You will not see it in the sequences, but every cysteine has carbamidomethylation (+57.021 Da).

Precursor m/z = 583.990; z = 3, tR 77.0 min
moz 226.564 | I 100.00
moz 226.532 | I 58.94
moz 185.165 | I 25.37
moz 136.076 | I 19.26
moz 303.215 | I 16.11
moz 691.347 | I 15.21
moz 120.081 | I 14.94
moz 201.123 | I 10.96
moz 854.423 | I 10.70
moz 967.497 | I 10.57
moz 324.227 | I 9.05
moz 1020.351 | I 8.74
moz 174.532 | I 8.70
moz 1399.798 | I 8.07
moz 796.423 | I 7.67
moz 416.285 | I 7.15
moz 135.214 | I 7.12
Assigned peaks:
| m/z | ion |
|---|---|
| 185.165 | a2 |
| 136.076 | Imm-Y |
| 303.215 | y2 |
| 691.347 | y5 |
| 854.423 | y6 |
| 967.497 | y7 |
Peptide: VLTVLEQLYWSDKR (0.90)
Chemical formula: C81H128N20O23
Explained intensity: 29%
Backbone bonds with an ion: 4 of 13
Stretches of unproven order: V1-Q7, W10-D12, K13-R14

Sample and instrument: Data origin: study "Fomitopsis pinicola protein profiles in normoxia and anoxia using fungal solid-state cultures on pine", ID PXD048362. Sample source (organism): Fomitopsis pinicola. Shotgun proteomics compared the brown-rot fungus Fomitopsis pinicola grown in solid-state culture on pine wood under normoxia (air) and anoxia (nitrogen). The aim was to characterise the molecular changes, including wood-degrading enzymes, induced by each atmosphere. The digestion used trypsin. Spectra from Orbitrap Exploris 480.